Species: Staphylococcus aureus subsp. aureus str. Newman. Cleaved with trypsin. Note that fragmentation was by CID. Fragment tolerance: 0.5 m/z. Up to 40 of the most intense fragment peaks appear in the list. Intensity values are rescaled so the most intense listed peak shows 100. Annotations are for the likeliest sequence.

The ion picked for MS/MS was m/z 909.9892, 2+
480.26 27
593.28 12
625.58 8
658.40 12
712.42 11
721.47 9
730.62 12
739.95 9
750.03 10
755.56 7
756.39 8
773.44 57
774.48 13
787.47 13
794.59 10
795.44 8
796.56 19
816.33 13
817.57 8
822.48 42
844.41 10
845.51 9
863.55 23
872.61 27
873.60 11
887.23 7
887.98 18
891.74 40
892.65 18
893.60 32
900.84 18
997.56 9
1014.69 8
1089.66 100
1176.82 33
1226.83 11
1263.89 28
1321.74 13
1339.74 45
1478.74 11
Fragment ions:
m/z 480.26: y5
m/z 593.28: y6
m/z 625.58: b6-H2O
m/z 712.42: b7-H2O
m/z 721.47: y7
m/z 730.62: b7
m/z 739.95: y15++
m/z 787.47: b15++ or y16-H2O++
m/z 796.56: y16++
m/z 822.48: y8
m/z 872.61: b17++
m/z 893.60: y9
m/z 997.56: b10
m/z 1089.66: y11
m/z 1176.82: y12
m/z 1226.83: b12
m/z 1263.89: y13
m/z 1321.74: b13-H2O
m/z 1339.74: b13
m/z 1478.74: y15
Proposed peptide: NILSQSSPVATQIPHAVG, probability 99%
Chemical formula: C79H131N23O26; Calculated monoisotopic mass: 1817.9636 Da; Explained intensity: 60%; Bonds covered: 11 of 17; Protein: 2-oxoisovalerate dehydrogenase subunit alpha (NWMN_1423, A0A0H3K8A9); Residues: 114-131; Organism: Staphylococcus aureus; Neutral mass: 1817.964 Da; Termini: one end was not made by the enzyme; Order not fixed by the main ion series: N1-I2, S4-Q5, P8-V9, P14-V17